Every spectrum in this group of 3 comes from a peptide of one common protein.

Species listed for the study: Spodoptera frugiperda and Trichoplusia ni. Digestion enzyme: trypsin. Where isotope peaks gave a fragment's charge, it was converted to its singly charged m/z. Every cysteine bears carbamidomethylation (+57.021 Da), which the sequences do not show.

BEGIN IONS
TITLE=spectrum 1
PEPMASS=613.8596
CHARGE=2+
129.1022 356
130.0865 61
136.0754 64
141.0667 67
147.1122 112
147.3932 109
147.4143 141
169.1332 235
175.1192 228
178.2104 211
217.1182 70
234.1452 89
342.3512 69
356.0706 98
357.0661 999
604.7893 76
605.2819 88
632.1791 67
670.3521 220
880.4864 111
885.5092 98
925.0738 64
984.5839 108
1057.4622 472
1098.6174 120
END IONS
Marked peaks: 129.1022 -> y1-18, 670.3521 -> b6, 1098.6174 -> y10, 147.1122 -> y1, 880.4864 -> b8, 984.5839 -> y9, 885.5092 -> y8, 234.1452 -> y2, 217.1182 -> y2-17, 130.0865 -> y1-17
What it could be: {"KNVVDNPLISK": 0.99}

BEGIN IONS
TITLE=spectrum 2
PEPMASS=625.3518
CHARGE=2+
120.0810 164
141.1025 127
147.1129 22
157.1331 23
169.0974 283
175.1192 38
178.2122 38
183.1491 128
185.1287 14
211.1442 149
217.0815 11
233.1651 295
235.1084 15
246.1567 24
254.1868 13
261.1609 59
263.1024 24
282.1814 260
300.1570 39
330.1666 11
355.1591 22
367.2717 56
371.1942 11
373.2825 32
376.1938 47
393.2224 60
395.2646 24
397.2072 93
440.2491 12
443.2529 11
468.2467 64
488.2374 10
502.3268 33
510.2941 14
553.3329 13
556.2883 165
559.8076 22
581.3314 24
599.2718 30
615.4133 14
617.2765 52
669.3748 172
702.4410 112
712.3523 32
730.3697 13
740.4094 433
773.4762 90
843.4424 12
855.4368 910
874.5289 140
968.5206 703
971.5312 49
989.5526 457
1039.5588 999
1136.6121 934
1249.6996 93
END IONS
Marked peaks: 1039.5588 -> y9, 1136.6121 -> y10, 855.4368 -> y7, 968.5206 -> y8, 740.4094 -> y6, 169.0974 -> internal-PA, 282.1814 -> b3, 669.3748 -> y5, 556.2883 -> y4, 120.0810 -> immonium F, 211.1442 -> b2, 183.1491 -> a2, 141.1025 -> internal-PA-28, 397.2072 -> internal-PAID, 1249.6996 -> prec, 468.2467 -> internal-PAIDA, 393.2224 -> y3, 367.2717 -> a4, 300.1570 -> internal-AID, 175.1192 -> y1, 581.3314 -> b6, 246.1567 -> y2, 395.2646 -> b4, 157.1331 -> internal-AI-28, 559.8076 -> y10-18(2+), 510.2941 -> b5, 185.1287 -> internal-AI, 553.3329 -> a6, 254.1868 -> a3, 371.1942 -> internal-AIDA
What it could be: {"LPAIDALYFAR": 0.99}

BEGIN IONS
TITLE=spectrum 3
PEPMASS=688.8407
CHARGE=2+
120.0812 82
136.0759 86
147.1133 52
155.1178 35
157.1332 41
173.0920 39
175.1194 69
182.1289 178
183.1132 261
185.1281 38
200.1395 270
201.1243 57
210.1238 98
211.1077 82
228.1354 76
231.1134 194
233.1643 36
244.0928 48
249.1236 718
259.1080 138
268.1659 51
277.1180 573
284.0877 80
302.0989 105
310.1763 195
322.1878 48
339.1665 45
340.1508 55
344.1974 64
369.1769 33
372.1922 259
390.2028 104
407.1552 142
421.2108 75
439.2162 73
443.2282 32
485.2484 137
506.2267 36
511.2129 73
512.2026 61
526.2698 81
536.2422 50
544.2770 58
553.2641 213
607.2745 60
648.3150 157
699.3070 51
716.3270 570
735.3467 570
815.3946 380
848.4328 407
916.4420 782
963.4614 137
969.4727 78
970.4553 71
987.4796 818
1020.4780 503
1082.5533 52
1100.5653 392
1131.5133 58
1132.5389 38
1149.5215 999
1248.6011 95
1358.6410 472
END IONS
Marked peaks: 987.4796 -> y8, 916.4420 -> y7, 249.1236 -> a2, 277.1180 -> b2, 716.3270 -> y5, 1100.5653 -> y9, 815.3946 -> y6, 183.1132 -> internal-TV-18, 372.1922 -> b3-18, 553.2641 -> y4, 310.1763 -> y2, 407.1552 -> internal-YNE, 259.1080 -> b2-18, 390.2028 -> b3, 136.0759 -> immonium Y, 120.0812 -> immonium F, 969.4727 -> y8-18, 421.2108 -> y3-18, 439.2162 -> y3, 970.4553 -> y8-17, 544.2770 -> b5-18, 201.1243 -> internal-TV, 147.1133 -> y1, 1082.5533 -> y9-18, 244.0928 -> internal-NE, 157.1332 -> internal-LA-28, 173.0920 -> internal-AT, 185.1281 -> internal-LA, 506.2267 -> internal-VYNE, 443.2282 -> b4-18
What it could be: {"EFLATVYNEYK": 0.99}

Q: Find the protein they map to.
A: Uncharacterized protein LOC113503664 (LOC113503664, A0A7E5WL72, Trichoplusia ni).